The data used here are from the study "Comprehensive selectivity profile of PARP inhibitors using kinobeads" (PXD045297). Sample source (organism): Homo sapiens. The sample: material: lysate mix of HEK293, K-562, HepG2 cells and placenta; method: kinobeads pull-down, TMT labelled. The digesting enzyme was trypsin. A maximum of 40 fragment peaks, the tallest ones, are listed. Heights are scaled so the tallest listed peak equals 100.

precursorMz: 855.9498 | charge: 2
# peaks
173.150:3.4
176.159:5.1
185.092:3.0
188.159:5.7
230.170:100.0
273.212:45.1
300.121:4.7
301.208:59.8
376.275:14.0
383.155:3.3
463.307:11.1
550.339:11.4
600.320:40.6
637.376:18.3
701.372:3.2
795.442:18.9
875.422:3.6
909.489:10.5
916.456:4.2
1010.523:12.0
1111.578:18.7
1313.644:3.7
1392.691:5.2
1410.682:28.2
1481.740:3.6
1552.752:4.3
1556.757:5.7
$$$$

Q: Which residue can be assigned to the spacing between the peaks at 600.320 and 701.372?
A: The two peaks differ by 101.052; this matches threonine (T), residue mass 101.048.

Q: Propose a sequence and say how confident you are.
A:
1. (tmt)-APSDTTNGTSSSK(tmt) [0.99]

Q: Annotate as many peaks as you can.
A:
internal PS: 185.09
tag ion: 230.17
a1: 273.21
internal PSD: 300.12
b1: 301.21
y1: 376.28
y2: 463.31
y3: 550.34
b4: 600.32
y4: 637.38
b5: 701.37
y6: 795.44
y7: 909.49
b7: 916.46
y8: 1010.52
y9: 1111.58
y11: 1313.64
y12-H2O: 1392.69
y12: 1410.68

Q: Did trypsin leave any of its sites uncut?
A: No, none.

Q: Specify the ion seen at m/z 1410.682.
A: m/z 1410.682 = y12; the last 12 residues (PSDTTNGTSSSK), charge 1+.